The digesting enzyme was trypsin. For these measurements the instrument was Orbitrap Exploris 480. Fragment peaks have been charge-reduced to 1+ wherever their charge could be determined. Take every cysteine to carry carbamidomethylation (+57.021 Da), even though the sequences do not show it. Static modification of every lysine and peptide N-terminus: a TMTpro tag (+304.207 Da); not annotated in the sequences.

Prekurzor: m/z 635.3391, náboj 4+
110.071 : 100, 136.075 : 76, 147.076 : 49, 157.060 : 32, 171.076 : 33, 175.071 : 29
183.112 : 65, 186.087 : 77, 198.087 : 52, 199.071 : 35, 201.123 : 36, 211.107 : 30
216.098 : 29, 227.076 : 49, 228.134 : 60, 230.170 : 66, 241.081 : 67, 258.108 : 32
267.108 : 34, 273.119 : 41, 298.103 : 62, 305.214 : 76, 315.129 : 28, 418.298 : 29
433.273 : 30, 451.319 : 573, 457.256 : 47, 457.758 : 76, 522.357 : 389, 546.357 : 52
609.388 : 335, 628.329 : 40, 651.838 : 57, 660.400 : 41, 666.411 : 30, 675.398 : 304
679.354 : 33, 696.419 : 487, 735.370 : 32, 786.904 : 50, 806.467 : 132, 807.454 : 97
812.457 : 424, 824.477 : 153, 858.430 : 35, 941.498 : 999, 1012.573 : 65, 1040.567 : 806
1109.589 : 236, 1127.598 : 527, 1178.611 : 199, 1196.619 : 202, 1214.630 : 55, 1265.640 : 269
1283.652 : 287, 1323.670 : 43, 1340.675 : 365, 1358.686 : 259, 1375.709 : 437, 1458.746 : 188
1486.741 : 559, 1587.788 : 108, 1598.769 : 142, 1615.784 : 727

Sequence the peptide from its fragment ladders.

For the precursor at m/z 635.3391 in charge state 4+, the neutral mass is 2537.327 Da.

y series from the C-terminal end, starting value H2O + H+ (19.018):
y1 451.319: +432.301 = K(+304.21)
y2 522.357: +71.038 = A
y3 609.388: +87.031 = S
y4 696.419: +87.031 = S
y5 824.477: +128.058 = Q
The whole peptide (MH+) lies 1713.86 above the last y ion, matching a gap, not read here

From a start of one proton (1.007), the b ions read from the N-terminal end:
b1 433.273: +432.266 = Q with the terminal +304.21
b2 546.357: +113.084 = L/I
b3 675.398: +129.041 = E
b4 812.457: +137.059 = H
b5 941.498: +129.041 = E
b6 1040.567: +99.069 = V
b7 1127.598: +87.031 = S
b8 1214.630: +87.032 = S
b10 1358.686: +144.056 = perhaps G + S (order unknown)
b11 1486.741: +128.055 = Q
b12 1615.784: +129.043 = E

Across the two ladders, b 1615.784 to the complement of y 824.477: 99.08 = V

What the steps support is QLEHEVSS[gap 144.056]QEVQSSAK; they leave the rest open. L = Leu or Ile.

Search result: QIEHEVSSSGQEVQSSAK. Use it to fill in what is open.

- SG: calculated 144.053, observed 144.056
The whole peptide comes to 2537.322 Da, against 2537.327 measured.

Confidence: 0.99
Fragment annotation:
b5+: 941.498
b6+: 1040.567
b12+: 1615.784
y1+: 451.319
b11+: 1486.741
b7+: 1127.598
y4+: 696.419
b4+: 812.457
y2+: 522.357
b10-H2O+: 1340.675
y3+: 609.388
b3+: 675.398
b9-H2O+: 1283.652
b10+: 1358.686
b7-H2O+: 1109.589
b8-H2O+: 1196.619
a11+: 1458.746
y5+: 824.477
b12-NH3+: 1598.769
y5-H2O+: 806.467
a12+: 1587.788
Imm-H: 110.071
y5-NH3+: 807.454
internal GQ: 186.087
intact tag: 305.214
a6+: 1012.573
internal VQ: 228.134
b8+: 1214.630
internal QS-H2O: 198.087
b2+: 546.357
internal SS-CO: 147.076
internal SGQ: 273.119
internal EH: 267.108
internal QE: 258.108
internal SS-H2O: 157.060
b1+: 433.273
internal QS: 216.098
internal SS: 175.071
internal GQE: 315.129